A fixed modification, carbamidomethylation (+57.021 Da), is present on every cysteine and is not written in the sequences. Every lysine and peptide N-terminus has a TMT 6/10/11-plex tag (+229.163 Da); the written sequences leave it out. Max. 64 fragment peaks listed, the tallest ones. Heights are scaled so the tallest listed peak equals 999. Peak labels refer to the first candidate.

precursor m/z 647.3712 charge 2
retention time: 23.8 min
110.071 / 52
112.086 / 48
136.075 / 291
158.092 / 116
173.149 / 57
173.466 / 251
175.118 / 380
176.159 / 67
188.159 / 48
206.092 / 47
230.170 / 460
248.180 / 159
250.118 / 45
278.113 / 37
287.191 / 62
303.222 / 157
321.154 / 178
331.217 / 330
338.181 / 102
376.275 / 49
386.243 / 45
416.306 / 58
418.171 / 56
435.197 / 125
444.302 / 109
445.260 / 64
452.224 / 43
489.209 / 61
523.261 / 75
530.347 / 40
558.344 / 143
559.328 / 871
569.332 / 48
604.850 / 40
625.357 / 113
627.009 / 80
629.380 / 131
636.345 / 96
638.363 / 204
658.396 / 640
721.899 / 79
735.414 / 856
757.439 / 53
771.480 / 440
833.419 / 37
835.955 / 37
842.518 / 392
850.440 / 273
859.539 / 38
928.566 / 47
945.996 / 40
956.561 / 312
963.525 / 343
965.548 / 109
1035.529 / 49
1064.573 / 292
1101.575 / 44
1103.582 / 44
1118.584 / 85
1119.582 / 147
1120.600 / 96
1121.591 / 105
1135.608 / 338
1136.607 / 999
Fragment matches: y1 175.118, y2 338.181, y3 452.224, y4 523.261, y5 636.345, y6 735.414, y7 850.440, y8 963.525, b1 331.217, b2 444.302, b3 559.328, b4 658.396, b5 771.480, b6 842.518, b7 956.561, y1-NH3 158.092, y2-NH3 321.154, y3-NH3 435.197, y7-NH3 833.419, a1 303.222, a2 416.306, a7 928.566, p-H2O 2+ 638.363, int(NY-CO) 250.118, int(NY) 278.113, imm(R-NH3) 112.086, imm(Y) 136.075, tag ion 230.170
Possible identities:
#1 TIDVLANYR - 99%
PTMs: only the fixed ones | Chemical formula: C55[13C]4H97N14[15N]O17 | Monoisotopic mass: 1292.7291 Da | Explained intensity: 63% | Backbone bonds with an ion: 8 of 8 | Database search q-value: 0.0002 | Precursor neutral mass: 1292.728 Da | Residues the ladder does not order: none

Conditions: Material from Thermochaetoides thermophila was analysed. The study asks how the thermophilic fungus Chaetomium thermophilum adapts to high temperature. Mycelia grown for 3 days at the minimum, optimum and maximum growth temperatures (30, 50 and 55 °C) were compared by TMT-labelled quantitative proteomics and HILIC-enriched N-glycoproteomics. Conditions of this sample: strain: CGMCC 3.17990; material: mycelium; medium: CCM medium; time: 3 days growth; temperature: 30, 50 and 55 °C mixed in one TMT set; fraction: 15. Enzyme: trypsin. Mass spectrometer: Q Exactive Plus. Fragmentation method: HCD.